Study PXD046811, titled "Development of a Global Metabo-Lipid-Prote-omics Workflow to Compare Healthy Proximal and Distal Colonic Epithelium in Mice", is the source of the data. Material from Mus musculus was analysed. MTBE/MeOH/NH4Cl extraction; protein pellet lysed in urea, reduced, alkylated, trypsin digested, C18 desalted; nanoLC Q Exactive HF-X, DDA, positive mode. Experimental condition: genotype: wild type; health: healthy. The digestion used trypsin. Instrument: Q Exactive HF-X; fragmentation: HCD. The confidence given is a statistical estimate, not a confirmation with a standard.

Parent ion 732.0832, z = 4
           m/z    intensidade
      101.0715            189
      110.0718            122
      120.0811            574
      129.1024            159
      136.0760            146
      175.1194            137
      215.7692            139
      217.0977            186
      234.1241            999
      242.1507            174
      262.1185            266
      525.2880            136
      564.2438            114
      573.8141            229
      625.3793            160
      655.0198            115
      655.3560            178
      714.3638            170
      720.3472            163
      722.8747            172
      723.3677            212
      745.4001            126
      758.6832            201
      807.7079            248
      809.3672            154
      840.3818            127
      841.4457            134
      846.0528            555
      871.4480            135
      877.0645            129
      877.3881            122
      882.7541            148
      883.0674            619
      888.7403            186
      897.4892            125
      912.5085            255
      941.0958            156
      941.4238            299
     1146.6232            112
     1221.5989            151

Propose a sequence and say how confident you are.
NFQDFDC[Carbamidomethyl]QEHDIETPHGMVHVTIR, probability 99%

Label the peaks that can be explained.
- y1, 175.1194
- y5, 625.3793
- y6^3, 242.1507
- y8, 912.5085
- y9^2, 525.2880
- y10, 1146.6232
- y10^2, 573.8141
- y13^2, 745.4001
- y15^2, 871.4480
- y18^3, 720.3472
- y19^3, 758.6832
- y20^3, 807.7079
- y21^3, 846.0528
- y22^3, 888.7403
- b2, 262.1185
- a2, 234.1241
- imm(Q), 101.0715
- imm(H), 110.0718
- imm(F), 120.0811

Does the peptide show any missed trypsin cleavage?
The peptide contains none.

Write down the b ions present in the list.
b2.